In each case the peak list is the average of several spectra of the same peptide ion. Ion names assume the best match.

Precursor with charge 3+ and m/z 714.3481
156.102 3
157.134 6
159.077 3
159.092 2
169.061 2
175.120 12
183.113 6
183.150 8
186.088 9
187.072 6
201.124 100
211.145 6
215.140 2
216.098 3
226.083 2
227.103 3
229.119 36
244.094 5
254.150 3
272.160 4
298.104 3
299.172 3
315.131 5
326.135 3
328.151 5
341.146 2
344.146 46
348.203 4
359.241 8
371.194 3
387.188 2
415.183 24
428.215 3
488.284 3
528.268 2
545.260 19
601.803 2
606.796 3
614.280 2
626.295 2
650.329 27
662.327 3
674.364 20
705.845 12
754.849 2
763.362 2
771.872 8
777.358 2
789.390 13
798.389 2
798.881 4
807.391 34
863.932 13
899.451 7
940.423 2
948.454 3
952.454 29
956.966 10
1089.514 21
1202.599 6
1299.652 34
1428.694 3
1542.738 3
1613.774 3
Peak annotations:
internal DA-CO	159.077
Imm-W	159.092
y1	175.120
internal PL-CO	183.150
internal AN	186.088
internal DA	187.072
a2	201.124
internal PL	211.145
internal NE-CO	216.098
internal NE-H2O	226.083
internal EP	227.103
b2	229.119
internal NE	244.094
internal IAN	299.172
internal ANE	315.131
b3-H2O	326.135
internal NEP	341.146
b3	344.146
internal PLH	348.203
y3	359.241
internal DAIA	371.194
a4	387.188
b4	415.183
internal IANE	428.215
y4	488.284
b5	528.268
y8++	545.260
y9++	601.803
internal PLHYD	626.295
y10++	650.329
y5	674.364
y11-H2O++	705.845
y12-NH3++	763.362
y12++	771.872
y6	789.390
y13-H2O++	798.389
y13-NH3++	798.881
y13++	807.391
y14++	863.932
y15++	899.451
y16-NH3++	948.454
y7	952.454
y16++	956.966
y8	1089.514
y9	1202.599
y10	1299.652
y11	1428.694
y12	1542.738
y13	1613.774
Ranking:
1. DLDAIANEPLHYDWEALR (prob. 0.99)
PTMs: none; Calculated monoisotopic mass: 2140.0225 Da; Matched intensity: 92%; Bond coverage: 15 of 17; Residues the ladder does not order: D1-L2, A16-L17

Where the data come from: Sample from Escherichia coli. The data were collected using HCD fragmentation.